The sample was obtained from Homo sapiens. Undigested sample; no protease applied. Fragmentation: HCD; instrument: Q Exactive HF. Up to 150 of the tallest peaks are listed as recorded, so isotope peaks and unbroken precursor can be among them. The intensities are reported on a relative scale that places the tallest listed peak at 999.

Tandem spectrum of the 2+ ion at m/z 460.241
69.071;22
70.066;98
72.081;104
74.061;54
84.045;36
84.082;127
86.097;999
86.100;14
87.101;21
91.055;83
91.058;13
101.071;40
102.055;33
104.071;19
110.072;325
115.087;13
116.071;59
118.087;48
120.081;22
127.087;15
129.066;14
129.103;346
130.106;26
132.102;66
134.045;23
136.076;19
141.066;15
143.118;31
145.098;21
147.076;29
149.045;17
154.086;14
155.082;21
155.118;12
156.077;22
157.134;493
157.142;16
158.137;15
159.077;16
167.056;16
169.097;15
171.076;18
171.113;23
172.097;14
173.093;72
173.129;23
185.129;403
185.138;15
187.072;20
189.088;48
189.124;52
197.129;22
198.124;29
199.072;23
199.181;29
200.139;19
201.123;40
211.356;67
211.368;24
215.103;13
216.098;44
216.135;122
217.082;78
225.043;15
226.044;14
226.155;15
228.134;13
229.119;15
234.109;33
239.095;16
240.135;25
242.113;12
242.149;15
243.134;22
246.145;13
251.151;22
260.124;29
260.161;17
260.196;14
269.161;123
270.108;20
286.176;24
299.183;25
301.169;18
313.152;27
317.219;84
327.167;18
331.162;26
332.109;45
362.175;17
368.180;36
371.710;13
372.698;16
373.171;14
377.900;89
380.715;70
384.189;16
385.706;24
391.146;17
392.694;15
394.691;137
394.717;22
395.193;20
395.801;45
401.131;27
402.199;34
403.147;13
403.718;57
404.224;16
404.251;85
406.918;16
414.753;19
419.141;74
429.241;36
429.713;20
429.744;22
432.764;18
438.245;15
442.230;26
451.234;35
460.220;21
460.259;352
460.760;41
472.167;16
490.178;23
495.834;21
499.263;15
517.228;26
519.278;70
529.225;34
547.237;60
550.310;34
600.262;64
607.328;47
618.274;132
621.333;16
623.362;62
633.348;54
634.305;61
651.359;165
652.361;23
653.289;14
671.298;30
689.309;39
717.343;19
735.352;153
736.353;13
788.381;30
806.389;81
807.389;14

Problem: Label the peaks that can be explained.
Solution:
immonium V 72.081
immonium T 74.061
immonium K-NH3 84.082
immonium L/I 86.097
immonium L/I 13C 87.101
y1 118.087
internal AT-CO 145.098
internal AT-H2O 155.082
a2 157.134
a2 13C 158.137
y2-H2O 171.113
internal AT 173.093
b2 185.129
internal TD-CO 189.088
y2 189.124
internal SK-H2O 198.124
internal TD-H2O 199.072
internal KA 200.139
internal SK 216.135
internal TD 217.082
b3 286.176
internal DSK-H2O 313.152
y3 317.219
internal DSK 331.162
internal TDD 332.109
y7(2+) 368.180
b8-H2O(2+) 392.694
y8-H2O(2+) 394.691
y8-H2O(2+) 13C 395.193
internal DSKA 402.199
internal ATDD 403.147
y4 404.251
internal TDDS 419.141
parent-H2O(2+) 451.234
y5 519.278
y6 634.305
y7-H2O 717.343
y7 735.352
y7 13C 736.353
y8-H2O 788.381
y8 806.389
y8 13C 807.389

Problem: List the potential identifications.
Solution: IATDDSKAV
Estimated probability: 0.99